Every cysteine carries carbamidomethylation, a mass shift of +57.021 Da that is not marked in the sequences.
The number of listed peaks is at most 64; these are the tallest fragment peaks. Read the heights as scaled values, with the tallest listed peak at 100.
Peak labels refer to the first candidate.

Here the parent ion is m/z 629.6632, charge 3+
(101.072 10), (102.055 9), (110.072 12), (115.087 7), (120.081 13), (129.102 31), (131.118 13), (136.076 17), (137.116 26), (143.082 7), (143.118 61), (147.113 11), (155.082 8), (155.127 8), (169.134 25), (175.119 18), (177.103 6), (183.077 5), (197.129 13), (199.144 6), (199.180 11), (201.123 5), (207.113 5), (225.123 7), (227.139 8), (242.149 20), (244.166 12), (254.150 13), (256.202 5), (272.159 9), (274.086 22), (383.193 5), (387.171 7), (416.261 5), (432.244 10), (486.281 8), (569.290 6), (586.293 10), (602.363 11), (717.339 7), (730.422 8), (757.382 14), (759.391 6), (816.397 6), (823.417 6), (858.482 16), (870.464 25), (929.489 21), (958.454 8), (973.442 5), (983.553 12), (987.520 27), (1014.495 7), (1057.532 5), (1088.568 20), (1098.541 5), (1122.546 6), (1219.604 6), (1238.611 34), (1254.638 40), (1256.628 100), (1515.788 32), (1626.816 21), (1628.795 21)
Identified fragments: 101.072 imm Q; 102.055 imm E; 120.081 imm F; 137.116 y1-H2O; 155.127 y1; 225.123 b2-NH3; 242.149 b2; 486.281 y4; 823.417 b14++; 1628.795 b14-NH3
What it could be:
- IQEPAK(+8)K(+8)ENEMSPFSK(+8) (prob. 50%)
Observed mass: 1885.968 Da

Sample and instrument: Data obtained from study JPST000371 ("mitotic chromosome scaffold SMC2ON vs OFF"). The biological material was derived from Gallus gallus. Sample conditions: material: mitotic chromosome scaffold; silac mix: SMC2 on versus SMC2 off. enzyme=trypsin. Source instrument: LTQ Orbitrap Velos.